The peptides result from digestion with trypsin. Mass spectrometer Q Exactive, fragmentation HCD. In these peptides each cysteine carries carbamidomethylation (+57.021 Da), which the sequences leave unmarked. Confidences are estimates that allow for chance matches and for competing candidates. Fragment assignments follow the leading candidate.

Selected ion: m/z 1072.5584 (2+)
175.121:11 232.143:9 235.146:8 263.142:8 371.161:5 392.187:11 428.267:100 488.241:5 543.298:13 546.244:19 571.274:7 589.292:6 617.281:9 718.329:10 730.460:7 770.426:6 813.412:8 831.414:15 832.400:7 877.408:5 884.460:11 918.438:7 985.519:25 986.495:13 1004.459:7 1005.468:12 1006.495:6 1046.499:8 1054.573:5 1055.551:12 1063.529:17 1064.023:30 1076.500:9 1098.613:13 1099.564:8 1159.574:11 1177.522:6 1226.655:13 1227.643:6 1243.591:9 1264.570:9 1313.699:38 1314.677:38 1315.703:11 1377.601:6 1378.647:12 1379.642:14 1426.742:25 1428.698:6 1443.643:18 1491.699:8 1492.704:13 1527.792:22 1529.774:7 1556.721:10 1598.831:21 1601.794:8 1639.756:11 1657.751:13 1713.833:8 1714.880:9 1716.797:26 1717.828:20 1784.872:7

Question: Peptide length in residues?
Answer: It contains 20 residues.

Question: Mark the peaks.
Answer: y4+ = 428.27; y12+ = 1313.70; precursor-NH3++ = 1064.02; b16+ = 1716.80; y13+ = 1426.74; y9+ = 985.52; y14+ = 1527.79; y15+ = 1598.83; b5+ = 546.24; precursor-H2O++ = 1063.53; b8+ = 831.41; y11+ = 1226.66; y10+ = 1098.61; y5+ = 543.30; y1+ = 175.12; y8+ = 884.46; b11+ = 1159.57; b7+ = 718.33; b12-NH3+ = 1243.59; b6+ = 617.28; y2+ = 232.14; b8-H2O+ = 813.41; b15+ = 1601.79; b10+ = 1046.50; b9+ = 918.44; y7+ = 770.43

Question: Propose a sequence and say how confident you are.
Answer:
- KACADATLSQITNNIDPVGR 0.99

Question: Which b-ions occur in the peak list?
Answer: b5, b6, b7, b8, b9, b10, b11, b15 and b16.